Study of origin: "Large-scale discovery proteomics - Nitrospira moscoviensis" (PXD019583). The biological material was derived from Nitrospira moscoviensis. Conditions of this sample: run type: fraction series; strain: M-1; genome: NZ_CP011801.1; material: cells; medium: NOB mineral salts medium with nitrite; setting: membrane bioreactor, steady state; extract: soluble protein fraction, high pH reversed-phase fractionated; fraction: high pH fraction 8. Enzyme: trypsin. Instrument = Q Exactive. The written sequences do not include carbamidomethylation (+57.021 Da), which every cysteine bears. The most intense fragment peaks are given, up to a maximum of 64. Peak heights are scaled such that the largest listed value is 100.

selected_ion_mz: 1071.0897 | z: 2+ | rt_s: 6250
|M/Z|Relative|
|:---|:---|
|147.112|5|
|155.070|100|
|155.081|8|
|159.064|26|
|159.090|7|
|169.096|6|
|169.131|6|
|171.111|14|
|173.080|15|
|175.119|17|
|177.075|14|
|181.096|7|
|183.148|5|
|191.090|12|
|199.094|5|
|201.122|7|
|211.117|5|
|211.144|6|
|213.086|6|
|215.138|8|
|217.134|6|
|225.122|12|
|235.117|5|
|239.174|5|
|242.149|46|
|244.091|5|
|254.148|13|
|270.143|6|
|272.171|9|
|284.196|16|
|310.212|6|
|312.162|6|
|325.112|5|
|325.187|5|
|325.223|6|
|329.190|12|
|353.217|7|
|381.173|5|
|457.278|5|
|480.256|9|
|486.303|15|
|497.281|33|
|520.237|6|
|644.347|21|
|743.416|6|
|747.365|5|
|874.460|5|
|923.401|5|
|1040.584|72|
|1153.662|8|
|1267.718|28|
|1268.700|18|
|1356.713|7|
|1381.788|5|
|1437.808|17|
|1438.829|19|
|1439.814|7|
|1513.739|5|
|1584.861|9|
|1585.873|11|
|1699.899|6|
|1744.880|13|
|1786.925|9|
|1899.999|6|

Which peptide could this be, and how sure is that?
LQISDFGINIPSLVFPAPGR 99%

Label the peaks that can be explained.
155.08 [int. PG]; 169.10 [int. PA]; 171.11 [int. GI]; 175.12 [y1]; 183.15 [int. IP-CO]; 201.12 [int. IS]; 211.14 [int. IP]; 225.12 [b2-NH3]; 242.15 [b2]; 312.16 [y3-NH3]; 325.19 [int. NIP]; 329.19 [y3]; 457.28 [int. LVFP]; 480.26 [y5-NH3]; 497.28 [y5]; 644.35 [y6]; 743.42 [y7]; 874.46 [b8]; 1040.58 [y10]; 1153.66 [y11]; 1267.72 [y12]; 1437.81 [y14]; 1584.86 [y15]; 1585.87 [y15 isotope]; 1699.90 [y16]; 1786.93 [y17]; 1900.00 [y18]

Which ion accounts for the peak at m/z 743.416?
The peak at m/z 743.416 is assigned to y7, which represents the last 7 residues (VFPAPGR), charge 1+.

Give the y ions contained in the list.
y1, y3, y5, y6, y7, y10, y11, y12, y14, y15, y16, y17 and y18.

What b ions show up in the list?
b2 and b8.